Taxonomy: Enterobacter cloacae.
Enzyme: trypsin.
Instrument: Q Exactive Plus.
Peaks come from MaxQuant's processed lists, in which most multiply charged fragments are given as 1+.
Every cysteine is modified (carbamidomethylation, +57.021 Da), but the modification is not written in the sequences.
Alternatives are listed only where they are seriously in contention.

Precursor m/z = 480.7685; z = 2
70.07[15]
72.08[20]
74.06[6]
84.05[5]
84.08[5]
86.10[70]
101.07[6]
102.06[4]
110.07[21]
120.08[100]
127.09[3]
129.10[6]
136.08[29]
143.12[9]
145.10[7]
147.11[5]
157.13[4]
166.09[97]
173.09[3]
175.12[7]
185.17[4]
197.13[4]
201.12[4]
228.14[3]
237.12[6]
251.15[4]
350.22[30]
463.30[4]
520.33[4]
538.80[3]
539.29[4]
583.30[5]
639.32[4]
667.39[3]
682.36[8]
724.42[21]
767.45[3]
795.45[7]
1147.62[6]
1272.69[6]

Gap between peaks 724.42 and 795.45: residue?
The interval measures 71.03 and matches alanine (A), residue mass 71.04.

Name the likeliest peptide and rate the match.
IVHLGFGAF
ID confidence: 0.99

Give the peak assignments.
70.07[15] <unassigned>
72.08[20] <imm V>
74.06[6] <unassigned>
84.05[5] <unassigned>
84.08[5] <unassigned>
86.10[70] <imm L/I>
101.07[6] <unassigned>
102.06[4] <unassigned>
110.07[21] <imm H>
120.08[100] <imm F>
127.09[3] <unassigned>
129.10[6] <unassigned>
136.08[29] <unassigned>
143.12[9] <unassigned>
145.10[7] <unassigned>
147.11[5] <unassigned>
157.13[4] <unassigned>
166.09[97] <y_1>
173.09[3] <unassigned>
175.12[7] <unassigned>
185.17[4] <a_2>
197.13[4] <unassigned>
201.12[4] <unassigned>
228.14[3] <unassigned>
237.12[6] <y_2>
251.15[4] <internal HL>
350.22[30] <b_3>
463.30[4] <b_4>
520.33[4] <b_5>
538.80[3] <unassigned>
539.29[4] <unassigned>
583.30[5] <unassigned>
639.32[4] <unassigned>
667.39[3] <b_6>
682.36[8] <unassigned>
724.42[21] <b_7>
767.45[3] <a_8>
795.45[7] <b_8>
1147.62[6] <unassigned>
1272.69[6] <unassigned>

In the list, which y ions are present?
y1 and y2.

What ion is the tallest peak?
The peak at m/z 120.08 comes from imm F, that is, the immonium ion of phenylalanine.

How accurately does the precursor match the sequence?
The computed m/z is 480.7687; the error is therefore -0.5 ppm.